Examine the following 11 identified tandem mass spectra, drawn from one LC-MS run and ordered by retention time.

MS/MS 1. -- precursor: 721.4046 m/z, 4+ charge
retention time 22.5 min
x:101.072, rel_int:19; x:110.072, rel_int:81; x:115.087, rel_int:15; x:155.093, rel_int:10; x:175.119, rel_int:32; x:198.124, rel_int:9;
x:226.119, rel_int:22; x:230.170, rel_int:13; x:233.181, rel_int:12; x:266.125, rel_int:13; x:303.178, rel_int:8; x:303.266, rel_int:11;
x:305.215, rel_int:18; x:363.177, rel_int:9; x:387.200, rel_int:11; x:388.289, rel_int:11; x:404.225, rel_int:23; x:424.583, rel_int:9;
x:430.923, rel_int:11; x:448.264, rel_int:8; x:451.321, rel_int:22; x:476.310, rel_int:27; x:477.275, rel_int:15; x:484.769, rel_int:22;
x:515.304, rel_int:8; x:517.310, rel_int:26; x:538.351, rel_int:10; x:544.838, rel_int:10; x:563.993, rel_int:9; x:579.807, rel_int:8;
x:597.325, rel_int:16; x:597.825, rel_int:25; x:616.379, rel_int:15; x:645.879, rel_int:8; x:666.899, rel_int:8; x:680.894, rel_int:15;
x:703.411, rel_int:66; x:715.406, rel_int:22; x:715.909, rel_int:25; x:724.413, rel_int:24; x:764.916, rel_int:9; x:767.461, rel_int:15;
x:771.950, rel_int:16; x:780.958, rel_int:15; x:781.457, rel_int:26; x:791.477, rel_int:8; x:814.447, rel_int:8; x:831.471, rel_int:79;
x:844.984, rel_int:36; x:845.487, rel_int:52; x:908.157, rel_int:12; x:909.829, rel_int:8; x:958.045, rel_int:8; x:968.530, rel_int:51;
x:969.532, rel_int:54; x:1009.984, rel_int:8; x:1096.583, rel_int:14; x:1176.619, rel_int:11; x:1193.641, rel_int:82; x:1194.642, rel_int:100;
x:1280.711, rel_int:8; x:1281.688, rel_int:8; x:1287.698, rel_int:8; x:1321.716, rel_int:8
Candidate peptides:
- [TMTpro]-K[TMTpro]VDHNSASLQPQHQSVITQR with an M+1 precursor [confident]
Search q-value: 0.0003
Matched peaks: 175.119: y1, 303.178: y2, 404.225: y3, 517.310: y4, 616.379: y5, 703.411: y6, 831.471: y7, 968.530: y8, 484.769: y8++, 1096.583: y9, 1193.641: y10, 597.325: y10++, 476.310: b3++, 544.838: b4++, 680.894: b7++, 724.413: b8++, 780.958: b9++, 844.984: b10++, 387.200: y3-NH3, 814.447: y7-NH3, 1176.619: y10-NH3, 715.406: b8-H2O++, 771.950: b9-H2O++, 198.124: internal-QP-CO, 226.119: internal-QP, 266.125: internal-QH, 363.177: internal-PQH, 101.072: imm(Q), 110.072: imm(H), 305.215: intact tag, 597.825: y10++ M+1, 715.909: b8-H2O++ M+1, 781.457: b9++ M+1, 845.487: b10++ M+1, 969.532: y8 M+1, 1194.642: y10 M+1

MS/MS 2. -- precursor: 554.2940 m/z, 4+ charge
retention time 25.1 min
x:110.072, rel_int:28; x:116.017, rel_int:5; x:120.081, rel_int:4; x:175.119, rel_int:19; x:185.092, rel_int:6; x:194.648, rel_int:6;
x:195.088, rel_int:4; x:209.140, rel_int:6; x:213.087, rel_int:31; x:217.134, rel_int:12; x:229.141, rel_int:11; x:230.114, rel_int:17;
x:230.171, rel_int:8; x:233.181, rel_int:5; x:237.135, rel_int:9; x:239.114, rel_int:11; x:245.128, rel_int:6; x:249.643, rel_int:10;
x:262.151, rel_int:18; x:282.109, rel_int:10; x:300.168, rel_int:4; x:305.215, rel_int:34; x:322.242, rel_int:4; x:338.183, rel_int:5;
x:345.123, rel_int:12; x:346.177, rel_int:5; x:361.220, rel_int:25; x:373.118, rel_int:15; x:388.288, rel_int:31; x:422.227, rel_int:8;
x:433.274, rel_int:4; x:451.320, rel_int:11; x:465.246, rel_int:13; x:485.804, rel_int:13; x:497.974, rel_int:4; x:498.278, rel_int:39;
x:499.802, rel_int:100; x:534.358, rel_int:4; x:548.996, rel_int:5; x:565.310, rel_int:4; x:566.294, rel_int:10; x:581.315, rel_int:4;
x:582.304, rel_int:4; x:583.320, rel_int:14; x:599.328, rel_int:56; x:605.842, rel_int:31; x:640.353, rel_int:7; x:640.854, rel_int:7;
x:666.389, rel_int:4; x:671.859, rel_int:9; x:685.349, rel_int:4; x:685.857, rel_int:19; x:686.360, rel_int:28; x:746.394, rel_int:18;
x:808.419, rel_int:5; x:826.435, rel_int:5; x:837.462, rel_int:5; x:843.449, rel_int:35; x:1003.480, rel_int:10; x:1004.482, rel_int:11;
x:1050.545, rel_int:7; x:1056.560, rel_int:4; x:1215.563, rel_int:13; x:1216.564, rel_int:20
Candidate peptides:
- [TMTpro]-C[Carbamidomethyl]TK[TMTpro]PDC[Carbamidomethyl]PFTHVSR with an M+1 precursor [confident]
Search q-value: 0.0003
Matched peaks: 175.119: y1, 262.151: y2, 361.220: y3, 498.278: y4, 249.643: y4++, 599.328: y5, 300.168: y5++, 746.394: y6, 843.449: y7, 422.227: y7++, 1003.480: y8, 1215.563: y10, 465.246: b1, 566.294: b2, 499.802: b3++, 605.842: b5++, 685.857: b6++, 245.128: y2-NH3, 581.315: y5-H2O, 582.304: y5-NH3, 185.092: internal-PD-CO, 209.140: internal-HV-CO, 213.087: internal-PD, 237.135: internal-HV, 239.114: internal-TH, 338.183: internal-THV, 346.177: internal-PFT, 373.118: internal-PDC[Carbamidomethyl], 534.358: internal-TK[TMTpro], 110.072: imm(H), 120.081: imm(F), 305.215: intact tag, 686.360: b6++ M+1, 1004.482: y8 M+1, 1216.564: y10 M+1

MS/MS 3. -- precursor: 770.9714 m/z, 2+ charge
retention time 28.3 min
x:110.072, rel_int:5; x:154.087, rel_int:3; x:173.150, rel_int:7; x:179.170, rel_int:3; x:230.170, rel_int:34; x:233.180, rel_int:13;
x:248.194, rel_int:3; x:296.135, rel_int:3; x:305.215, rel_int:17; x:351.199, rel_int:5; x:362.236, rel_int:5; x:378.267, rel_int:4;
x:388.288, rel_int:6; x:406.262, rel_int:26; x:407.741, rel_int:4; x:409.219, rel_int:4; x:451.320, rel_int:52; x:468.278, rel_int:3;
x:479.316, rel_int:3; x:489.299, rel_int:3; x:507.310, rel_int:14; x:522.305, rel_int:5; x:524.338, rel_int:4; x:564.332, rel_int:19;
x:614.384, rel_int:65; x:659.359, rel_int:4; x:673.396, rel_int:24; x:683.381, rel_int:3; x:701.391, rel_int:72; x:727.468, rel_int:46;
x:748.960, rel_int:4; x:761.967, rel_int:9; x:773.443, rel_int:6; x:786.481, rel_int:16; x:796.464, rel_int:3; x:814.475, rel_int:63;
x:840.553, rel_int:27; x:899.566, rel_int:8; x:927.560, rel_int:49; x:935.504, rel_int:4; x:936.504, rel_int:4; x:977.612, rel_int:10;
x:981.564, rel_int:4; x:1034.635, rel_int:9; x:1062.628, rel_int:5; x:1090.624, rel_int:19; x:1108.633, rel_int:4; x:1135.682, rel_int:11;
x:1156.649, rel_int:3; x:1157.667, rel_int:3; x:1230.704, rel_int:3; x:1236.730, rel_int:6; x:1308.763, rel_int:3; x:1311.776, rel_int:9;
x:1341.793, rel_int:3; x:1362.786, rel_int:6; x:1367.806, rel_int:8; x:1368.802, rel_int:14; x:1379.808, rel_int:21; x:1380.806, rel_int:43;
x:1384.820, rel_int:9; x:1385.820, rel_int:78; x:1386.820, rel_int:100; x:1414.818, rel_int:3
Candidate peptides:
- [TMTpro]-TTGHLIYK[TMTpro] [confident]
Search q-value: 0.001
Matched peaks: 451.320: y1, 614.384: y2, 727.468: y3, 840.553: y4, 977.612: y5, 1034.635: y6, 1135.682: y7, 406.262: b1, 507.310: b2, 564.332: b3, 701.391: b4, 351.199: b4++, 814.475: b5, 407.741: b5++, 927.560: b6, 1090.624: b7, 683.381: b4-H2O, 796.464: b5-H2O, 378.267: a1, 479.316: a2, 673.396: a4, 786.481: a5, 899.566: a6, 1062.628: a7, 761.967: precursor-H2O++, 296.135: internal-TGH, 409.219: internal-TGHL, 110.072: imm(H), 305.215: intact tag

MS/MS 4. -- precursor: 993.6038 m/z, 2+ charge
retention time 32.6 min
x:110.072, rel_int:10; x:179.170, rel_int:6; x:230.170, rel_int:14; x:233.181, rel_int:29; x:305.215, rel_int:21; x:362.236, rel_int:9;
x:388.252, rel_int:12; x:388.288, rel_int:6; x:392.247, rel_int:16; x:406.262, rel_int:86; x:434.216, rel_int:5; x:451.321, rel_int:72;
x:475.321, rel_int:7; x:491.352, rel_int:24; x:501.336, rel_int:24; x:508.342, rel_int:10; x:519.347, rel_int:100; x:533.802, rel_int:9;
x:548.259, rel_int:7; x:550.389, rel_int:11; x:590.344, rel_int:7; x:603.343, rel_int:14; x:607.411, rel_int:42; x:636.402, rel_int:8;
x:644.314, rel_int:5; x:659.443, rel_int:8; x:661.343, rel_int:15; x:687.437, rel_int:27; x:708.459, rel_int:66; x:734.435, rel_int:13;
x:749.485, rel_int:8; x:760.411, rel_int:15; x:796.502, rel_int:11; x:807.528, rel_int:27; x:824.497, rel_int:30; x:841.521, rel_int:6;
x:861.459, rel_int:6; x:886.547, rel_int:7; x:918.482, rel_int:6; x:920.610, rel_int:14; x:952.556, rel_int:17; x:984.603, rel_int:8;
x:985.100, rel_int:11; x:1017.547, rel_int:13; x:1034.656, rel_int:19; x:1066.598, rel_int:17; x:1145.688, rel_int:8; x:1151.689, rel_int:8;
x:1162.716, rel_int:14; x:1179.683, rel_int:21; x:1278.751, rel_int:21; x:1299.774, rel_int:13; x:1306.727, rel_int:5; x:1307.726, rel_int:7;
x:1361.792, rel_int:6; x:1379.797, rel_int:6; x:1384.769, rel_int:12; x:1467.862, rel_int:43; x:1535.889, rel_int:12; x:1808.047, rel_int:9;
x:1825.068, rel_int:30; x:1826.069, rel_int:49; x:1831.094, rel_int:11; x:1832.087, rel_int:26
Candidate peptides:
- [TMTpro]-TIPAHQNLVTGVK[TMTpro] [confident]
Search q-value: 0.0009
Matched peaks: 451.321: y1, 550.389: y2, 607.411: y3, 708.459: y4, 807.528: y5, 920.610: y6, 1034.656: y7, 1162.716: y8, 1299.774: y9, 1467.862: y11, 734.435: y11++, 406.262: b1, 519.347: b2, 687.437: b4, 824.497: b5, 952.556: b6, 1066.598: b7, 533.802: b7++, 1179.683: b8, 590.344: b8++, 1278.751: b9, 1379.797: b10, 1535.889: b12, 1145.688: y8-NH3, 501.336: b2-H2O, 1361.792: b10-H2O, 491.352: a2, 659.443: a4, 796.502: a5, 1151.689: a8, 984.603: precursor-H2O++, 985.100: precursor-NH3++, 434.216: internal-PAHQ, 548.259: internal-PAHQN, 661.343: internal-PAHQNL, 110.072: imm(H), 305.215: intact tag

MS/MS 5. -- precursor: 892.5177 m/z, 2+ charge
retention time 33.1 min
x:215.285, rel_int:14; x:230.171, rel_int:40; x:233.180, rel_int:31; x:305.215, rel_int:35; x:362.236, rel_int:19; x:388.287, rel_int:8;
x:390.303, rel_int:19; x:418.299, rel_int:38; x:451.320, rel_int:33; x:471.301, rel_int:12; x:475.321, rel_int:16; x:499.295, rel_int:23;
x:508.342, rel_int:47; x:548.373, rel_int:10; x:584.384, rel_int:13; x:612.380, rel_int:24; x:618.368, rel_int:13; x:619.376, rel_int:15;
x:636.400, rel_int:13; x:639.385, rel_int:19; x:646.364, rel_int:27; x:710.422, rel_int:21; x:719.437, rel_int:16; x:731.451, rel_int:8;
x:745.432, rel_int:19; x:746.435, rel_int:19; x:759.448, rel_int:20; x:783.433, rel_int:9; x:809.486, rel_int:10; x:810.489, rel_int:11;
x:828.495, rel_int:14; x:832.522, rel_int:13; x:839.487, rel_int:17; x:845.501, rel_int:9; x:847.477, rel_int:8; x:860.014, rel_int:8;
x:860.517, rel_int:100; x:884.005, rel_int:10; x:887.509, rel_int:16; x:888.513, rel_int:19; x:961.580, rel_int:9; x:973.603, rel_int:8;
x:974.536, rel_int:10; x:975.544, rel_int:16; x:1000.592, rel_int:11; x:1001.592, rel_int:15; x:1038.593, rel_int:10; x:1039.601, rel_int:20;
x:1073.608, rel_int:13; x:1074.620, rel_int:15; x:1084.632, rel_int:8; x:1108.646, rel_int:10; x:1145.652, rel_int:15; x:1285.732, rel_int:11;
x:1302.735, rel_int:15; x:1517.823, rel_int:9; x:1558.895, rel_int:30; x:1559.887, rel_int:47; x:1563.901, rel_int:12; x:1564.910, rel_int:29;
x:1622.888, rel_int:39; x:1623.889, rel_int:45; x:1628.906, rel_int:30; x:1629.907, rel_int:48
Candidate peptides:
- [TMTpro]-GHFVTQVAMGK[TMTpro] with an M+1 precursor [confident]
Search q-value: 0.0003
Matched peaks: 451.320: y1, 508.342: y2, 639.385: y3, 710.422: y4, 809.486: y5, 1038.593: y7, 362.236: b1, 499.295: b2, 646.364: b3, 745.432: b4, 974.536: b6, 1073.608: b7, 471.301: a2, 618.368: a3, 305.215: intact tag, 619.376: a3 M+1, 746.435: b4 M+1, 810.489: y5 M+1, 975.544: b6 M+1, 1039.601: y7 M+1, 1074.620: b7 M+1

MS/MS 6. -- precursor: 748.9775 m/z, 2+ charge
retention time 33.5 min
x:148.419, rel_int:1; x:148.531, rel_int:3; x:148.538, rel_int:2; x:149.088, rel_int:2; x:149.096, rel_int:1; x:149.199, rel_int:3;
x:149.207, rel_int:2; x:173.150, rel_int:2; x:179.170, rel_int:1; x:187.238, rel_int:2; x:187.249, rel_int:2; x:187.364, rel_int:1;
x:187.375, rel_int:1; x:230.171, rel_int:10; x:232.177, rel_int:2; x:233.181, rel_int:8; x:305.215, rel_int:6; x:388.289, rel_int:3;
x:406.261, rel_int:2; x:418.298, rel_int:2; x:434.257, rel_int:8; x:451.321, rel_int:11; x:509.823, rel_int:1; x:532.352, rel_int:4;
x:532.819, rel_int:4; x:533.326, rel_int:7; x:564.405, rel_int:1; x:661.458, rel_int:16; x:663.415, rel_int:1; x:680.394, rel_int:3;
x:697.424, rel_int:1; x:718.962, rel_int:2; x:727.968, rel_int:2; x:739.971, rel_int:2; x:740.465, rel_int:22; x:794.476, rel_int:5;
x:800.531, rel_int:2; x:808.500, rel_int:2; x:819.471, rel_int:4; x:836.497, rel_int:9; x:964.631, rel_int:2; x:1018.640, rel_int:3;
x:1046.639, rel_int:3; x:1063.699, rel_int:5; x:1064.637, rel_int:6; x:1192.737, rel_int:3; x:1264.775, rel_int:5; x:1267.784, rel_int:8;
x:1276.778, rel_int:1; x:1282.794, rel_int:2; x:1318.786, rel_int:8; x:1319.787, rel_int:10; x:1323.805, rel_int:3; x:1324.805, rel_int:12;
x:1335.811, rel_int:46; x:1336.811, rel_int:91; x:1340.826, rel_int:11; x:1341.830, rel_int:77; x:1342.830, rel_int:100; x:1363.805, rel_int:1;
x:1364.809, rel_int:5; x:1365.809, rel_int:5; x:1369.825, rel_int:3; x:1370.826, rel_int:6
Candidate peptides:
- [TMTpro]-EVFRPLK[TMTpro] [confident]
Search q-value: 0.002
Matched peaks: 451.321: y1, 564.405: y2, 661.458: y3, 964.631: y5, 1063.699: y6, 532.352: y6++, 434.257: b1, 533.326: b2, 680.394: b3, 836.497: b4, 1046.639: b6, 800.531: y4-NH3, 819.471: b4-NH3, 406.261: a1, 808.500: a4, 1018.640: a6, 739.971: precursor-H2O++, 740.465: precursor-NH3++, 305.215: intact tag

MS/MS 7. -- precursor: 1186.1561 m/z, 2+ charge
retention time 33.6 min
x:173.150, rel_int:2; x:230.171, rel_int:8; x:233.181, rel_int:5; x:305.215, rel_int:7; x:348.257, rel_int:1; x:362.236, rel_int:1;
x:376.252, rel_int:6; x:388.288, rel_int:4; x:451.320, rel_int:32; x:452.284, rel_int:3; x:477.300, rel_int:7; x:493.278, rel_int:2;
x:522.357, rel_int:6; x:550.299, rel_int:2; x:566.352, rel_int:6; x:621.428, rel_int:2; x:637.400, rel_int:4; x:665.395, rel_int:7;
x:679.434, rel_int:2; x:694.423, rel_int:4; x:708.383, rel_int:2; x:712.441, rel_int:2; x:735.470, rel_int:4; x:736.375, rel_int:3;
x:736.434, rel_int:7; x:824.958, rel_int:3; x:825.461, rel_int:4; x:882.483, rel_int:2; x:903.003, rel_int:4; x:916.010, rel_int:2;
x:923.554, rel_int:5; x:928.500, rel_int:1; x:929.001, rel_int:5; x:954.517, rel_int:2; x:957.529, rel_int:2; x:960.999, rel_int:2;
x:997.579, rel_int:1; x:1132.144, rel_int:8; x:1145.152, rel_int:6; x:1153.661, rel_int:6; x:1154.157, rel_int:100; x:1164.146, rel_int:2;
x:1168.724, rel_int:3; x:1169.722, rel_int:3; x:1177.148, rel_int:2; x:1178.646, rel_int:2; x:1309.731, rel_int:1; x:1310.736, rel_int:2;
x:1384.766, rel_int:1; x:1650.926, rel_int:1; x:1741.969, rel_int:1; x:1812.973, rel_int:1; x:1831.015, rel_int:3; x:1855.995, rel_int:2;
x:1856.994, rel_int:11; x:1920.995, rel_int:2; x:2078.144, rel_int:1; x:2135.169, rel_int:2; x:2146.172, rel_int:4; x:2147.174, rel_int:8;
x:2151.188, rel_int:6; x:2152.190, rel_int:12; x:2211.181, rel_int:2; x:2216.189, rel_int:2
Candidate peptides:
- [TMTpro]-ATPM[Oxidation]PSRPSTTPFIDK[TMTpro] with an M+1 precursor [confident]
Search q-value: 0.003
Matched peaks: 451.320: y1, 566.352: y2, 679.434: y3, 923.554: y5, 1309.731: y9, 825.461: y12++, 376.252: b1, 477.300: b2, 997.579: b7-CH4SO, 1855.995: b15-CH4SO, 348.257: a1, 1153.661: precursor-CH4SO++, 1177.148: precursor-NH3++, 305.215: intact tag, 1154.157: precursor-CH4SO++ M+1, 1310.736: y9 M+1, 1856.994: b15-CH4SO M+1

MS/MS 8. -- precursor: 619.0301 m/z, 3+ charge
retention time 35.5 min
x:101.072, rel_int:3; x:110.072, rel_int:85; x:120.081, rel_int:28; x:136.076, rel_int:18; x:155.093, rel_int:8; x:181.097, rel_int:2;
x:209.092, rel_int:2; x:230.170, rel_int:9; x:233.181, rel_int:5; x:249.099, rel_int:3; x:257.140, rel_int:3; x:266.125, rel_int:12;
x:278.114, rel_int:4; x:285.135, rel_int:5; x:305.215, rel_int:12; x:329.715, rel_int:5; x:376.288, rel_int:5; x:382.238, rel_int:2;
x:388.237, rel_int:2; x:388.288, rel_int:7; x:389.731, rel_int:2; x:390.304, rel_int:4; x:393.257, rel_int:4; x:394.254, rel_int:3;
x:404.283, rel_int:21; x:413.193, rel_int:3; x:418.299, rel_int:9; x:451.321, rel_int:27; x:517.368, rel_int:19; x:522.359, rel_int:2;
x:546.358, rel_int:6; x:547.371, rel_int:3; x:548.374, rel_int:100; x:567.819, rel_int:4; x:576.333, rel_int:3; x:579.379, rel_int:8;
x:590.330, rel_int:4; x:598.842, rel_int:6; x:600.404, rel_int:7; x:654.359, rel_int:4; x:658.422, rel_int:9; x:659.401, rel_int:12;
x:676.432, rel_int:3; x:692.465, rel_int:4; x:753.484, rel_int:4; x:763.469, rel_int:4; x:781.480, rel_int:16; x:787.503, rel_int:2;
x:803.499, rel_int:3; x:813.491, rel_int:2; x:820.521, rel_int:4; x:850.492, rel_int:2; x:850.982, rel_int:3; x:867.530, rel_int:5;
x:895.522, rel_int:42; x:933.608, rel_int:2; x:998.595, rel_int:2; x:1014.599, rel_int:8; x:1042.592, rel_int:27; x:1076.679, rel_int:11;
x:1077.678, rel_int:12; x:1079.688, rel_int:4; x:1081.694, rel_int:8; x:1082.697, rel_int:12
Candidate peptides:
- [TMTpro]-VLTYNFHQPK[TMTpro] [confident]
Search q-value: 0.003
Matched peaks: 451.321: y1, 548.374: y2, 676.432: y3, 813.491: y4, 404.283: b1, 517.368: b2, 781.480: b4, 895.522: b5, 1042.592: b6, 590.330: b7++, 654.359: b8++, 658.422: y3-H2O, 659.401: y3-NH3, 600.404: b3-H2O, 763.469: b4-H2O, 376.288: a1, 753.484: a4, 867.530: a5, 1014.599: a6, 257.140: internal-FH-CO, 266.125: internal-HQ, 278.114: internal-YN, 285.135: internal-FH, 413.193: internal-FHQ, 101.072: imm(Q), 110.072: imm(H), 120.081: imm(F), 136.076: imm(Y), 305.215: intact tag

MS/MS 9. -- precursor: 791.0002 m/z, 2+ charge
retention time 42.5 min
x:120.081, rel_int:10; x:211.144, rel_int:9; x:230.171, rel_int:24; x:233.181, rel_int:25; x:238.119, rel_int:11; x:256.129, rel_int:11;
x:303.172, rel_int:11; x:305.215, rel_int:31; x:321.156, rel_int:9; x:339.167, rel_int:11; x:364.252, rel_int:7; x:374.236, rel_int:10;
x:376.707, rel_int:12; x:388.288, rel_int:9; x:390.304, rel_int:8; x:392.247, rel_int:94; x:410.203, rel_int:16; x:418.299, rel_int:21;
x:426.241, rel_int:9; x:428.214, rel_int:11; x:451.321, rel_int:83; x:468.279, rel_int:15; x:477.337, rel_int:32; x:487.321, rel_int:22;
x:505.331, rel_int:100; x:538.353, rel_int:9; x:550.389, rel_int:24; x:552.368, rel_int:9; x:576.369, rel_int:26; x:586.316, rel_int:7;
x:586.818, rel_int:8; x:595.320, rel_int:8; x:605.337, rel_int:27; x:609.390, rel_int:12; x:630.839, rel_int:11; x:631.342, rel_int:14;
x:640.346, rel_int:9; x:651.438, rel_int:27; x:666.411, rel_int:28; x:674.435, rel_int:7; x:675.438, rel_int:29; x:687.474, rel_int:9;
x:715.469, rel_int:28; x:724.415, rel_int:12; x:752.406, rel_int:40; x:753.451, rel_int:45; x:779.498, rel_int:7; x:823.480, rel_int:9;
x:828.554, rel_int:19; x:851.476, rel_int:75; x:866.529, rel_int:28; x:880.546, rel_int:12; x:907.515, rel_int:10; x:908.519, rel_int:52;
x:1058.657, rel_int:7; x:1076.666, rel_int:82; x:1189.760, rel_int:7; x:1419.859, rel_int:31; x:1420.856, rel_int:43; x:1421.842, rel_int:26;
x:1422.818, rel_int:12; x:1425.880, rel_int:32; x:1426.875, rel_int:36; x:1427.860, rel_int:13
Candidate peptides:
- [TMTpro]-SIPIISGGTK[TMTpro] [confident]
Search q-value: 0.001
Matched peaks: 451.321: y1, 552.368: y2, 609.390: y3, 666.411: y4, 753.451: y5, 866.529: y6, 1076.666: y8, 1189.760: y9, 392.247: b1, 505.331: b2, 715.469: b4, 828.554: b5, 1058.657: y8-H2O, 487.321: b2-H2O, 364.252: a1, 477.337: a2, 687.474: a4, 211.144: internal-IP, 468.279: internal-PIISG, 305.215: intact tag

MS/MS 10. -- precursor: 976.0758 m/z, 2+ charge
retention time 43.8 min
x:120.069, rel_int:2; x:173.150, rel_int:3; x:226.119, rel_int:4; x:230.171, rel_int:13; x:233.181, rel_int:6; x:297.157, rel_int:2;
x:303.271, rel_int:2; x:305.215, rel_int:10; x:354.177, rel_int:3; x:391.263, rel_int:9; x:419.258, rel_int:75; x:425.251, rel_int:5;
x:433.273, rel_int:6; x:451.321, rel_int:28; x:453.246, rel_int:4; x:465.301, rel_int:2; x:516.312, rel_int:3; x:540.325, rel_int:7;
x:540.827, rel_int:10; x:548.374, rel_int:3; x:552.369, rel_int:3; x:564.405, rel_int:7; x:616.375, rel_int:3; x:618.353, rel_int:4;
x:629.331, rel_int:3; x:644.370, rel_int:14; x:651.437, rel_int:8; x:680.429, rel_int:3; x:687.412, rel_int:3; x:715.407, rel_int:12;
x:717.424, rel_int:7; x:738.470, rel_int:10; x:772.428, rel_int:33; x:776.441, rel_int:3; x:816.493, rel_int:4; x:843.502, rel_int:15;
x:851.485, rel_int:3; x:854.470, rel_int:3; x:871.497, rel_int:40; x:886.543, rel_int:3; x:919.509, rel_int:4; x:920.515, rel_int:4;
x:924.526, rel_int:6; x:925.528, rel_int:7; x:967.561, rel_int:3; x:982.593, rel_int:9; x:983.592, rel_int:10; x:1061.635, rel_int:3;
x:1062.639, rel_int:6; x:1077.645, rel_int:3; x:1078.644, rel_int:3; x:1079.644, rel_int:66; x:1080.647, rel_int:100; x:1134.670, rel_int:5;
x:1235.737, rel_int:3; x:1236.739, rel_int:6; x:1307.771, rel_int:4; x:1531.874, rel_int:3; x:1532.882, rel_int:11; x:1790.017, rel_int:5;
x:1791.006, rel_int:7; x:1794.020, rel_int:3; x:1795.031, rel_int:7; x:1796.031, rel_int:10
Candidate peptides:
- [TMTpro]-NPQAGVPPFSSLK[TMTpro] with an M+1 precursor [confident]
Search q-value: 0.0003
Matched peaks: 451.321: y1, 564.405: y2, 651.437: y3, 738.470: y4, 982.593: y6, 1079.644: y7, 540.325: y7++, 1235.737: y9, 1531.874: y12, 419.258: b1, 516.312: b2, 644.370: b3, 715.407: b4, 772.428: b5, 871.497: b6, 1061.635: y7-H2O, 854.470: b6-NH3, 391.263: a1, 616.375: a3, 687.412: a4, 843.502: a6, 226.119: internal-PQ, 297.157: internal-PQA, 354.177: internal-PQAG, 453.246: internal-PQAGV, 629.331: internal-PPFSSL, 305.215: intact tag, 540.827: y7++ M+1, 983.592: y6 M+1, 1062.639: y7-H2O M+1, 1080.647: y7 M+1, 1236.739: y9 M+1, 1532.882: y12 M+1

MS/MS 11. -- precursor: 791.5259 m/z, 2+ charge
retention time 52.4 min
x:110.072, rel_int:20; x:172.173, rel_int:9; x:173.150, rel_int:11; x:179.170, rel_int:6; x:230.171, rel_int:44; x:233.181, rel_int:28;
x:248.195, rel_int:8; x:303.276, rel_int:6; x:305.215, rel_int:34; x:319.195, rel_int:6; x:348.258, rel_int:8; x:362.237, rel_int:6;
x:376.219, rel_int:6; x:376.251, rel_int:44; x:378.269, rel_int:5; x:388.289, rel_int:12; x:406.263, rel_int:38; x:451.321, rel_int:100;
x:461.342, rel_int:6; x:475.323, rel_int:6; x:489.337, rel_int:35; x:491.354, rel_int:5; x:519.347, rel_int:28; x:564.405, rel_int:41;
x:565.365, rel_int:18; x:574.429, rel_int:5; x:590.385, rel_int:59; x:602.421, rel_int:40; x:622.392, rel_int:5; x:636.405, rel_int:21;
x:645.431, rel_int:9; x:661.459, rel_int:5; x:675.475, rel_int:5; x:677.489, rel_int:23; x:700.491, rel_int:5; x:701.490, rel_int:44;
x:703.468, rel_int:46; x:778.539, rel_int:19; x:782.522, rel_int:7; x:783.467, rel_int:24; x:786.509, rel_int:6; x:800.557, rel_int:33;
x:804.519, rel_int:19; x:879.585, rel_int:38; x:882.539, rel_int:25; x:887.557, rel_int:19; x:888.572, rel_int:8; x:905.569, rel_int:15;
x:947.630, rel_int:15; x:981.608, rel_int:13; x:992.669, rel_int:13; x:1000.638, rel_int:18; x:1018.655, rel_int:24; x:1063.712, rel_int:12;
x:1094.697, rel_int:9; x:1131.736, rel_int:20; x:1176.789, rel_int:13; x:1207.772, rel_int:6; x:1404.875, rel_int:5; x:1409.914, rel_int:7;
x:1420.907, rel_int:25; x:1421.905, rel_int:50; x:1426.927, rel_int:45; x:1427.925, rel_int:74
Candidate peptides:
- [TMTpro]-TLAITTLLK[TMTpro] [confident]
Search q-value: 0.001
Matched peaks: 451.321: y1, 564.405: y2, 677.489: y3, 778.539: y4, 879.585: y5, 992.669: y6, 1063.712: y7, 1176.789: y8, 406.263: b1, 519.347: b2, 590.385: b3, 703.468: b4, 804.519: b5, 905.569: b6, 1018.655: b7, 1131.736: b8, 786.509: b5-H2O, 887.557: b6-H2O, 1000.638: b7-H2O, 378.269: a1, 491.354: a2, 675.475: a4, 782.522: precursor-H2O++, 305.215: intact tag

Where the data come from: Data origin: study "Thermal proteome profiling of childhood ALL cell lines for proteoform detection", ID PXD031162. Material from Homo sapiens was analysed. Conditions of this sample: material: cells; health: childhood B cell precursor acute lymphoblastic leukemia; extract: soluble protein after heat treatment; fraction: 57. Proteolytic enzyme: trypsin. Acquisition details: instrument Q Exactive HF, fragmentation HCD.